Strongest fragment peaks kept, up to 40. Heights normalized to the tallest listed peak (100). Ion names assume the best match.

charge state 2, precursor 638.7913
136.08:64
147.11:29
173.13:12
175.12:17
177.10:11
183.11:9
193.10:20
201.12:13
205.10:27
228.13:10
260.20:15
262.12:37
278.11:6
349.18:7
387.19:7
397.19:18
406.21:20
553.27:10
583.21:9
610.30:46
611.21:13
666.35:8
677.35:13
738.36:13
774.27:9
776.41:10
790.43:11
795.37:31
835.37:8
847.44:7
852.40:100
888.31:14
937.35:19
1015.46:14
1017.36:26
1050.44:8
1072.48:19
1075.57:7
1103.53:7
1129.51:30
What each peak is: 175.12 y1 +R, 406.21 y4 +GSS, 553.27 y5 +F, 610.30 y6 +G, 738.36 y7 +Q, 795.37 y8 +G, 852.40 y9 +G, 1015.46 y10 +Y, 1072.48 y11 +G, 1129.51 y12 +G, 205.10 b2 +FG, 262.12 b3 +G, 835.37 y9-NH3, 177.10 a2, 278.11 internal GGY, 136.08 imm(Y)
Proposed peptide: FGGYGGQGFGSSR
Confidence in the match: 99%
Molecular formula: C56H77N17O18
Bond coverage: 10 of 12
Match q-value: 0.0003
Protein: TAR DNA binding protein, like isoform X1 (tardbpa, A0AC58IJ45)
Precursor neutral mass: 1275.568 Da

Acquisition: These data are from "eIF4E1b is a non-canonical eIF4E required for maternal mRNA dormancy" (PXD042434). Organism: Danio rerio. Protein cleavage by trypsin. Which fragmentation method? HCD.